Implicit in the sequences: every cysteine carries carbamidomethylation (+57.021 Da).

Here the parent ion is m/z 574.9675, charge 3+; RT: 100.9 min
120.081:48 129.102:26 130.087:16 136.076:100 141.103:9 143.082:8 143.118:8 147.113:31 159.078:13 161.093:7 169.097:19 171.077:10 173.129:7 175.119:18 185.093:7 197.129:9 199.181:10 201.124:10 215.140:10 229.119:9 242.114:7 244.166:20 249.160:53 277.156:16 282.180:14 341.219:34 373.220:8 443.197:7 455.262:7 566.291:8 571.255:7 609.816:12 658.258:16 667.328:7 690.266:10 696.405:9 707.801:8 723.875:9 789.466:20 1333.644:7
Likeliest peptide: IYIDSNNNPERFLK (probable)
Modified residues: none | Elemental formula: C77H119N21O24 | Theoretical neutral mass: 1721.8737 Da | Precursor error: +4.1 ppm | Bond coverage: 6 of 13 | Source protein: Probable clathrin heavy chain 1 (chc-1, P34574) | Precursor neutral mass: 1721.881 Da | Stretches of unproven order: I1-Y2, P9-L13
Ions assigned:
- y_1, 147.113
- y_6, 789.466
- y_9++, 566.291
- y_10++, 609.816
- y_11, 1333.644
- y_11++, 667.328
- y_12++, 723.875
- b_2, 277.156
- y_1-H2O, 129.102
- y_1-NH3, 130.087
- a_2, 249.160
- internal ID-CO, 201.124
- internal ID, 229.119
- imm(F), 120.081
- imm(Y), 136.076

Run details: Species in the dataset: Caenorhabditis elegans and Homo sapiens. Protease: trypsin. MS instrument: Q Exactive HF | fragmentation: HCD.